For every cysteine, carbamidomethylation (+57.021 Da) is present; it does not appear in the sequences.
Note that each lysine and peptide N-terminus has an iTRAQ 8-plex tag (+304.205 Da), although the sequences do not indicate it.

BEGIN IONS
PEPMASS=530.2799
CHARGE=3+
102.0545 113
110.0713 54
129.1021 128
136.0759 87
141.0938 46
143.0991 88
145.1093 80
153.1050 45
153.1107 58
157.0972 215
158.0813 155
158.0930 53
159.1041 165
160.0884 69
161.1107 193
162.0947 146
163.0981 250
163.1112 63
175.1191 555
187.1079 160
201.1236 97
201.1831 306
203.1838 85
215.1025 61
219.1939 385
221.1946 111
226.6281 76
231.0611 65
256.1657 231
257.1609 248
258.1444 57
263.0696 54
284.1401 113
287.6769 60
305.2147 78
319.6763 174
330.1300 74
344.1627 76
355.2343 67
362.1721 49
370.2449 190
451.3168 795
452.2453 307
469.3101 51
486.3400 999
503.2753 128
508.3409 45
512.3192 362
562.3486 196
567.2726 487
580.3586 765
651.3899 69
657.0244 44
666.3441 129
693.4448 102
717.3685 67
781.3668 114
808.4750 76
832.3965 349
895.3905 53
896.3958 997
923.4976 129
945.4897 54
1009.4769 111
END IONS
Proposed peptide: M(ox)DVDDLEK 99%
Chemical formula: C53[13C]14H113N15[15N]2O24S
Mass error: -6.1 ppm
Bonds covered: 7 of 7
Precursor neutral mass: 1587.818 Da
Labelled peaks: 102.0545 -> immonium E, 305.2147 -> tag ion, 330.1300 -> internal-DVD, 451.3168 -> y1, 452.2453 -> b1, 503.2753 -> y6-NH3 2+, 562.3486 -> y2-H2O, 567.2726 -> b2, 580.3586 -> y2, 666.3441 -> b3, 693.4448 -> y3, 717.3685 -> b4-CH4SO, 781.3668 -> b4, 808.4750 -> y4, 832.3965 -> b5-CH4SO, 896.3958 -> b5, 923.4976 -> y5, 945.4897 -> b6-CH4SO, 1009.4769 -> b6

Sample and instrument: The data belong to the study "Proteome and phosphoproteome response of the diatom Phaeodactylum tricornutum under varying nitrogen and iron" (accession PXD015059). The origin of the sample is Phaeodactylum tricornutum. Sample conditions: material: cells; fraction: fraction 4. Measurements were performed with LTQ Orbitrap Velos as the instrument.